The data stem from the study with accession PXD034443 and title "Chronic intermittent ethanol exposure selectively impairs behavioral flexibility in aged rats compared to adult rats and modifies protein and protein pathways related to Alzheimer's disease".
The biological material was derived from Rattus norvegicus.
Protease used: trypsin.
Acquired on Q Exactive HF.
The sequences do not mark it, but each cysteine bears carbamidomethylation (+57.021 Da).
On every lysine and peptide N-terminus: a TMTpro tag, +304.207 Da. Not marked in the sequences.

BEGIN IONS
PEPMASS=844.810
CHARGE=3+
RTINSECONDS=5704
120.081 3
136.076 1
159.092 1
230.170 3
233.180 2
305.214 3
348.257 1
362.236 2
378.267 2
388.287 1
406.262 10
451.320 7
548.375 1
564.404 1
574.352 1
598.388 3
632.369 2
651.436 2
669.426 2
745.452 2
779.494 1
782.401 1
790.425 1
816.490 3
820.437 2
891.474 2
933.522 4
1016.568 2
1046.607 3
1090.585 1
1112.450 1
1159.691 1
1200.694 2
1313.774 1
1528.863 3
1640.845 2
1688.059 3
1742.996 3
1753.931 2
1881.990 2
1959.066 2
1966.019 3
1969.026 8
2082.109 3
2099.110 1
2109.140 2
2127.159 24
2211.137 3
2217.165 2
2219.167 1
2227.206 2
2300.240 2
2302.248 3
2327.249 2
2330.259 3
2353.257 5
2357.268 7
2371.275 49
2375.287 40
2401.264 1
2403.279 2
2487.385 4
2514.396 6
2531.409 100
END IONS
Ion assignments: none made
Peptide: not identified
Observed mass: 2531.408 Da